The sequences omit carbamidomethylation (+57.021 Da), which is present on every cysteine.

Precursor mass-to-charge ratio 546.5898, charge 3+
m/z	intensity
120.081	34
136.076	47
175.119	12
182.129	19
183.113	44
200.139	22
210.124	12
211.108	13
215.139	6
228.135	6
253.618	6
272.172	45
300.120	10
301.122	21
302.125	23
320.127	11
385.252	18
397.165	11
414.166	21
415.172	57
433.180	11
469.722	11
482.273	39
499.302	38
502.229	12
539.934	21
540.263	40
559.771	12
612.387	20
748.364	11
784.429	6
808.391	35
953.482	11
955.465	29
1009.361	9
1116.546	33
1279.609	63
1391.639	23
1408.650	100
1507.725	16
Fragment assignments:
m/z 120.08: immonium F
m/z 136.08: immonium Y
m/z 175.12: y1
m/z 200.14: a2
m/z 210.12: b2-H2O
m/z 211.11: b2-NH3
m/z 228.14: b2
m/z 272.17: y2
m/z 385.25: y3
m/z 469.72: y8-NH3^2
m/z 482.27: y4-NH3
m/z 499.30: y4
m/z 502.23: b4-H2O
m/z 559.77: y9^2
m/z 612.39: y5
m/z 808.39: y7
m/z 955.47: y8
m/z 1009.36: b8-NH3
Leading candidate: QVEYYFGDLNLPR + an aluminium ion in place of three protons (+23.958 Da) (site open)
ID confidence: 90%
Not ruled out: none close
Precursor neutral mass: 1636.748 Da

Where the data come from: The study's record names Spodoptera frugiperda and Trichoplusia ni. Sample conditions: strain: High Five; material: cells; extract: tryptic peptides, high pH reversed-phase prefractionated; method: MaxQuant Andromeda peak list, HCD FTMS. Digestion: trypsin. Where isotope peaks gave a fragment's charge, it was converted to its singly charged m/z.